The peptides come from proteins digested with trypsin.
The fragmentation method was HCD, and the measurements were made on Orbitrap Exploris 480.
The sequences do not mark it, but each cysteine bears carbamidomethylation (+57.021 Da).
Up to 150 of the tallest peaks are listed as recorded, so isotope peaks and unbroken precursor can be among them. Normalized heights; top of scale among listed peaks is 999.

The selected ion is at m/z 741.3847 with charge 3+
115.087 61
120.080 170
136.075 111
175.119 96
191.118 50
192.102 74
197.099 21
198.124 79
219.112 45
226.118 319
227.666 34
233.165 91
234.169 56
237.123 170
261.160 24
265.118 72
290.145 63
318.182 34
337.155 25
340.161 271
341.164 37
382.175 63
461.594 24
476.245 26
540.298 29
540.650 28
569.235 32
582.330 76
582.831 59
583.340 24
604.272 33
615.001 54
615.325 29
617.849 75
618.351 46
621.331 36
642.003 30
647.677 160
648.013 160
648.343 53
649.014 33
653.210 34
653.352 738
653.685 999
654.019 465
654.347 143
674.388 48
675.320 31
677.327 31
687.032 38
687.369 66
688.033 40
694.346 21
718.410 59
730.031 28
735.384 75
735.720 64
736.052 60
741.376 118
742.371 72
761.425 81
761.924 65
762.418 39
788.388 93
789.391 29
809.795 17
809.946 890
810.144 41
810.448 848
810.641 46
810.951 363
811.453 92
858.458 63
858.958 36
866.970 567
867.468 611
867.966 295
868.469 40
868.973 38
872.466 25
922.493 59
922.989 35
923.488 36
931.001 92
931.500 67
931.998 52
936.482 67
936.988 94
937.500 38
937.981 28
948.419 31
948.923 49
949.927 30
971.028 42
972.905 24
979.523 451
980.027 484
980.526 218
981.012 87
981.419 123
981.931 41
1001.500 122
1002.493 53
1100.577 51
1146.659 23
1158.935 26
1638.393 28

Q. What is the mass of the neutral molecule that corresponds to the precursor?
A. (m/z − 1.00728) × 3 = 2221.132 Da.

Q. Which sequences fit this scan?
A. {"YTPQNPSSLAPAPLRPLEDR": "firm, 99%"}

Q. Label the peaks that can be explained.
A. imm. Y = 136.08, y1 = 175.12, a2 = 237.12, b2 = 265.12, y2 = 290.15, PQN internal = 340.16, PQN internal M+1 = 341.16, y10 2+ = 582.33, y10 2+ M+1 = 582.83, b5 = 604.27, y11 2+ = 617.85, y11 2+ M+1 = 618.35, y18 3+ = 653.35, y18 3+ M+1 = 653.69, y18 3+ M+2 = 654.02, y18 3+ M+3 = 654.35, y12 2+ = 674.39, y19 3+ = 687.03, y19 3+ M+1 = 687.37, precursor-H2O 3+ = 735.38, precursor-H2O 3+ M+1 = 735.72, precursor-H2O 3+ M+2 = 736.05, y14 2+ = 761.43, y14 2+ M+1 = 761.92, y15 2+ = 809.95, y15 2+ M+1 = 810.45, y15 2+ M+2 = 810.95, y15 2+ M+3 = 811.45, y16-NH3 2+ = 858.46, y16-NH3 2+ M+1 = 858.96, y16 2+ = 866.97, y16 2+ M+1 = 867.47, y16 2+ M+2 = 867.97, y16 2+ M+3 = 868.47, y17-NH3 2+ = 922.49, y17-NH3 2+ M+1 = 922.99, y17-NH3 2+ M+2 = 923.49, y17 2+ = 931.00, y17 2+ M+1 = 931.50, y17 2+ M+2 = 932.00, y18 2+ = 979.52, y18 2+ M+1 = 980.03, y18 2+ M+2 = 980.53